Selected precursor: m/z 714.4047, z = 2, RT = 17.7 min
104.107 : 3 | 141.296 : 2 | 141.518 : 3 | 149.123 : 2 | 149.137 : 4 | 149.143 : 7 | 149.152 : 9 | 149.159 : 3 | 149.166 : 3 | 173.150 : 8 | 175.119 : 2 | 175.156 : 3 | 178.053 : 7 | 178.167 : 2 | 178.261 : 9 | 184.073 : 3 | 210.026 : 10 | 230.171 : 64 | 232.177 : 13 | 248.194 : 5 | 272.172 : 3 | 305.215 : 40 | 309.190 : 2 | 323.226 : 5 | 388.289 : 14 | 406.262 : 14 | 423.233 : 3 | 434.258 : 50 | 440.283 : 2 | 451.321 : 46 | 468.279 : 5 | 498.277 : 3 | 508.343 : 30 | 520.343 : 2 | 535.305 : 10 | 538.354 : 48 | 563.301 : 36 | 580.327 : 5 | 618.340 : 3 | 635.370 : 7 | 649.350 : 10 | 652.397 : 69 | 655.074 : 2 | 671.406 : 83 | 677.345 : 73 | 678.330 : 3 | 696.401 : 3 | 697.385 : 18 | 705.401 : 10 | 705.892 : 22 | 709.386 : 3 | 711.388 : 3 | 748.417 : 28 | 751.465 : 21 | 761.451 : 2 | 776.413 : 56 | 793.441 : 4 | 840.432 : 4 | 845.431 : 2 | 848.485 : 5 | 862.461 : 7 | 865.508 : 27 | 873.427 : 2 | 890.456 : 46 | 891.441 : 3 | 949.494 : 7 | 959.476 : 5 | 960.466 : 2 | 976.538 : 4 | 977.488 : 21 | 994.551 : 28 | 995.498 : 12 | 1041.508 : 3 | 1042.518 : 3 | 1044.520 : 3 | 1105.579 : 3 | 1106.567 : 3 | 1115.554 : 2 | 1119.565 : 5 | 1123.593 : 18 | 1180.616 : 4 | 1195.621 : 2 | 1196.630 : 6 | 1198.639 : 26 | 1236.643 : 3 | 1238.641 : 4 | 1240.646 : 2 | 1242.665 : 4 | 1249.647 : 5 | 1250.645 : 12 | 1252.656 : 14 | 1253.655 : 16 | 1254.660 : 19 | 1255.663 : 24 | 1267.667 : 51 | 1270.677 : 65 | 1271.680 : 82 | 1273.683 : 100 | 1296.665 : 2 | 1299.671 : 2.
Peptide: [TMTpro]-EENVNSK[TMTpro]
Reliability: 99%
Mods: a TMTpro tag on the N-terminus and a TMTpro tag on K7
Monoisotopic mass: 1426.7913 Da
Matched intensity: 45%
Backbone bonds with an ion: 6 of 6
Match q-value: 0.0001
Protein match: Large ribosomal subunit protein mL43 (Mrpl43, Q99N89)
Protein positions: 86-92
Organism: Mus musculus
Measured neutral mass: 1426.795 Da
Peak assignments: 305.215 tag ion; 406.262 a1; 434.258 b1; 451.321 y1; 520.343 y2-H2O; 535.305 a2; 538.354 y2; 563.301 b2; 635.370 y3-NH3; 649.350 a3; 652.397 y3; 677.345 b3; 705.401 precursor-H2O 2+; 705.892 precursor-NH3 2+; 748.417 a4; 751.465 y4; 776.413 b4; 848.485 y5-NH3; 862.461 a5; 865.508 y5; 873.427 b5-NH3; 890.456 b5; 949.494 a6; 959.476 b6-H2O; 960.466 b6-NH3; 976.538 y6-H2O; 977.488 b6; 994.551 y6

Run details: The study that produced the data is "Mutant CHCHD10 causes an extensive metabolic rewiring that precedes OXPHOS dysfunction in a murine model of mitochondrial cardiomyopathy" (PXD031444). Species of origin: Mus musculus. Sample details: material: heart. The sample was digested using trypsin. Acquisition: HCD on Orbitrap Fusion Lumos.